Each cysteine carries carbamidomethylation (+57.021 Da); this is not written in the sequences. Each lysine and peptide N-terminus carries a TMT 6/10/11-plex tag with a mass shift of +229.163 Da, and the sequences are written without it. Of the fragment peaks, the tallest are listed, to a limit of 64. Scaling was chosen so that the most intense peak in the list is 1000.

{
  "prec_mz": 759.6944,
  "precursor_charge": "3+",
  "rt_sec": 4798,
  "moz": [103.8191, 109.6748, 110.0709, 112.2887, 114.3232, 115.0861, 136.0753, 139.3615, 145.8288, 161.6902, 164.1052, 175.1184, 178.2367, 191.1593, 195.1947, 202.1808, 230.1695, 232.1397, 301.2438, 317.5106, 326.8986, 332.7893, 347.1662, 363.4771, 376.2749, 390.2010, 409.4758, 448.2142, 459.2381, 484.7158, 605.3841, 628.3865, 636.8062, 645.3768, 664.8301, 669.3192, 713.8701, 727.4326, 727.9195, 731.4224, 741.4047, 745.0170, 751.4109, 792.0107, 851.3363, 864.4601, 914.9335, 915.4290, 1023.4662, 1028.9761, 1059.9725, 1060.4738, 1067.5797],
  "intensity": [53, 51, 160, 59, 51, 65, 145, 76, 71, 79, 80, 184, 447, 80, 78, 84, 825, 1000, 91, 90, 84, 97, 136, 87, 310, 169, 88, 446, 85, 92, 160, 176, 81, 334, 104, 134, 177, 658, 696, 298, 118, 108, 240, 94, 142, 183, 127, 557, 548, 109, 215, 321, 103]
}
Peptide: CWCDKEYTLDTN[+0.9840]GR
Probability correct: 99%
Competing matches: nothing close
Modifications: deamidation on N12
Theoretical neutral mass: 2276.0607 Da
Precursor error: +0.3 ppm
Matched intensity: 43%
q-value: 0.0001
Source protein: EGF-like domain-containing protein (LRP2, A0ABI8A380)
Protein's organism: Felis catus
Order not shown by the fragments: W2-D4, K5-E6, Y7-D10
Peak annotations:
m/z 136.08: Imm-Y
m/z 175.12: y1
m/z 230.17: intact tag
m/z 232.14: y2
m/z 347.17: y3
m/z 390.20: b1
m/z 448.21: y4
m/z 669.32: b6(2+)
m/z 713.87: y10(2+)
m/z 751.41: int KEYT
m/z 851.34: b4
m/z 915.43: b10(2+)
m/z 1023.47: b12(2+)

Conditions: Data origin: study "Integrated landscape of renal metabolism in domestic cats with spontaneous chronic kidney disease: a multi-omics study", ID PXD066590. organism=Felis catus. Sample details: material: kidney cortex. Digestion enzyme: trypsin. Tandem mass spectra were obtained on Orbitrap Fusion Lumos.